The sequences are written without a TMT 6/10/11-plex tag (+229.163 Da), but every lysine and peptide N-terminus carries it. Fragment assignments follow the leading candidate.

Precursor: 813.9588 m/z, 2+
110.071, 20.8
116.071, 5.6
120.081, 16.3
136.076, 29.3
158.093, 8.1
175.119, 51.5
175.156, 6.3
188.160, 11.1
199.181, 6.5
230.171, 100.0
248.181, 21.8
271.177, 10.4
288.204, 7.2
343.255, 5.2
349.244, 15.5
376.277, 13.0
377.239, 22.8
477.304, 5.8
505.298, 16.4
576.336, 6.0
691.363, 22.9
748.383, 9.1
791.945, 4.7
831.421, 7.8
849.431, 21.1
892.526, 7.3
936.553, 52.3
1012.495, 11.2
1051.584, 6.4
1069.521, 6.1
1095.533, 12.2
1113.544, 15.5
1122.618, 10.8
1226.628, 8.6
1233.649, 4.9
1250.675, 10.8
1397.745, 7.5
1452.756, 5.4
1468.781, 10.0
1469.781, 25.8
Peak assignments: 120.081 (Imm-F), 136.076 (Imm-Y), 158.093 (y1-NH3), 175.119 (y1), 230.171 (cleaved tag), 271.177 (y2-NH3), 288.204 (y2), 349.244 (a1), 377.239 (b1), 477.304 (a2), 505.298 (b2), 576.336 (b3), 691.363 (b4), 748.383 (b5), 831.421 (b6-H2O), 849.431 (b6), 936.553 (y8), 1012.495 (b7), 1051.584 (y9), 1095.533 (b8-H2O), 1113.544 (b8), 1122.618 (y10), 1226.628 (b9), 1233.649 (y11-NH3), 1250.675 (y11)
ID: FQADGTYTLIIR (0.99)
Modifications: only the fixed ones
Chemical formula: C72[13C]4H120N17[15N]O21
Calculated mass: 1625.8980 Da
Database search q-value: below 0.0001
Protein: 26S proteasome non-ATPase regulatory subunit 3 (PSMD3, O43242)
Protein positions: 386-397
Measured neutral mass: 1625.903 Da

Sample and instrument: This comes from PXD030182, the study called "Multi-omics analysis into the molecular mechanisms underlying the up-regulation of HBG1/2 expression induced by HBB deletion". Biological source: Homo sapiens. The protein sample was treated with trypsin for digestion. Acquired on LTQ Orbitrap with HCD.